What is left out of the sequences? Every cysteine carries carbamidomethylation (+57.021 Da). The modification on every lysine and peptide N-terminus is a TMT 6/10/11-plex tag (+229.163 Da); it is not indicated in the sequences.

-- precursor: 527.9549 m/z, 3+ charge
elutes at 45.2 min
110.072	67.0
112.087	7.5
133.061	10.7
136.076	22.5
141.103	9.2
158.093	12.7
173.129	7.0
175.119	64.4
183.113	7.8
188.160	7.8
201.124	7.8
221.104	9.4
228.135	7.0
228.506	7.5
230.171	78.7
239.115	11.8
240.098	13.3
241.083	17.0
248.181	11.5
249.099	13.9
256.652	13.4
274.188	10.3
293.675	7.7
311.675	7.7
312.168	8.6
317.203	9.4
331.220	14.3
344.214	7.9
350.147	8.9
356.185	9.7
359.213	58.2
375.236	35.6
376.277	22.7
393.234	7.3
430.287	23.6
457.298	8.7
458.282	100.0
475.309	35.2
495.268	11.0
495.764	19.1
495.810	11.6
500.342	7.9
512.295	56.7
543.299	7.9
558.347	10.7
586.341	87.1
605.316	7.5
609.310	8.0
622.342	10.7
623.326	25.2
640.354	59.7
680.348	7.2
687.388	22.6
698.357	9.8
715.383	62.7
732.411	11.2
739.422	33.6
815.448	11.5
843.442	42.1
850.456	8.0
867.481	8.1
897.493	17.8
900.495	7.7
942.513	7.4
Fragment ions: y1 175.119; y2 274.188; y3 375.236; y4 512.295; y4++ 256.652; y5 640.354; y6 739.422; y7 867.481; b1 359.213; b2 458.282; b3 586.341; b4 715.383; b5 843.442; b6 942.513; y1-NH3 158.093; y4-NH3 495.268; y5-H2O 622.342; y5-NH3 623.326; y5-H2O++ 311.675; y5-NH3++ 312.168; y7-NH3 850.456; b4-NH3 698.357; a1 331.220; a2 430.287; a3 558.347; a4 687.388; a5 815.448; int TV-CO 173.129; int TV-H2O 183.113; int TV 201.124; int HT-H2O 221.104; int VQ 228.135; int HT 239.115; H immonium 110.072; R-NH3 immonium 112.087; cleaved tag 230.171
Candidate sequences: {"EVQEQVQHTVR": 0.99}
Chemical formula: C64[13C]4H113N20[15N]O22
Monoisotopic mass: 1580.8474 Da
Precursor mass error: -2.8 ppm
Share of listed intensity explained: 75%
Bond coverage: 10 of 10
Protein match: Vacuolar transporter chaperone complex subunit 4 (VTC4, P47075)
Residues: 76-86
Order taken from the database: none

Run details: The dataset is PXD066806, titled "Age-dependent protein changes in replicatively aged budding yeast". The sample was obtained from Saccharomyces cerevisiae. Conditions of this sample: strain: BY4743 (diploid); material: isolated nuclei. The peptides come from proteins digested with trypsin. Acquired on Q Exactive.